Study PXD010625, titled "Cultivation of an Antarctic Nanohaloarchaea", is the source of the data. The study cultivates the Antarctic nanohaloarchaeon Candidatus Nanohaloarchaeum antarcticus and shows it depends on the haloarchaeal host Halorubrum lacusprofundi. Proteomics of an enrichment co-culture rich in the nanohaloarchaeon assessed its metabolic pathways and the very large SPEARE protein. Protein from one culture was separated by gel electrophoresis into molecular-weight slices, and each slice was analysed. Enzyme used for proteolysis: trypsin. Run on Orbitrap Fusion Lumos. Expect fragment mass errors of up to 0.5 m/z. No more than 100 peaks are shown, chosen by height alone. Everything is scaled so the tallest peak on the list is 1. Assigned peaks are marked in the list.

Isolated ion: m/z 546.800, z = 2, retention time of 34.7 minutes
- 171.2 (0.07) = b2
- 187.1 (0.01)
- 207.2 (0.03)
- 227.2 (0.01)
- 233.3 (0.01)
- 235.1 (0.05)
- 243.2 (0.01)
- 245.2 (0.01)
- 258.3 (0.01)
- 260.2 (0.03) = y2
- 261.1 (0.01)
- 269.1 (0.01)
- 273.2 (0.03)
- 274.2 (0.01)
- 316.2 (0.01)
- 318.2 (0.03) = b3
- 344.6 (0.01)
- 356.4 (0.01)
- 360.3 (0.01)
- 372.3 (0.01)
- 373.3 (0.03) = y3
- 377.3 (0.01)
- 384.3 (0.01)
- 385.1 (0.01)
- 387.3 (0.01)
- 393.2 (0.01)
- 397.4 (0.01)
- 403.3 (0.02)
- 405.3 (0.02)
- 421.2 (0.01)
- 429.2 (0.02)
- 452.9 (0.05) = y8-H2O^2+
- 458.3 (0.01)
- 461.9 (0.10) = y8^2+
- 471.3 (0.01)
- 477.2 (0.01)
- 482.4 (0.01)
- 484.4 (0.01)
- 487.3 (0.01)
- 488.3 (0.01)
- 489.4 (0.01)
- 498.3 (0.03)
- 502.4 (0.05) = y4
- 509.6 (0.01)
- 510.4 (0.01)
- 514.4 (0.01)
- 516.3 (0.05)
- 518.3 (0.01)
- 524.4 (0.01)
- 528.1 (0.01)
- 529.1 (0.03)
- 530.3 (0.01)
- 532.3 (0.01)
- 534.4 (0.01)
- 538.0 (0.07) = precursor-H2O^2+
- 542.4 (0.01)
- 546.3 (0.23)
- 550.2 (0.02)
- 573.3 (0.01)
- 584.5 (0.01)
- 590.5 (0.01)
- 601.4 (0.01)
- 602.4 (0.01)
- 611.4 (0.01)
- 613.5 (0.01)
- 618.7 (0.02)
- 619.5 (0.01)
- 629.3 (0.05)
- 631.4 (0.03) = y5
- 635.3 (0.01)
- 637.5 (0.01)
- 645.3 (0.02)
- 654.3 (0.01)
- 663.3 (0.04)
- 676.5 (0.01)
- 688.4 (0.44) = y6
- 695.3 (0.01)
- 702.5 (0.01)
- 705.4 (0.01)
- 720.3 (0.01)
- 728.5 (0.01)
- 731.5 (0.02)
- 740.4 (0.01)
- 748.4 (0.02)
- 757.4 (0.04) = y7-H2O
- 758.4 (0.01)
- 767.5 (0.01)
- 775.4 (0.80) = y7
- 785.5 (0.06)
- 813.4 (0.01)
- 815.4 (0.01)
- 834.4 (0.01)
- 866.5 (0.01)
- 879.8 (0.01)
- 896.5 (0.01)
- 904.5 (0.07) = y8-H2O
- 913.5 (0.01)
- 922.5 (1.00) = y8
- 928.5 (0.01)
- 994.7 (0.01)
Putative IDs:
1. GLFSGEELLK 0.50
2. GIFSGEELLK 0.50
I/L variants: identical fragment masses.
Neutral mass: 1091.585 Da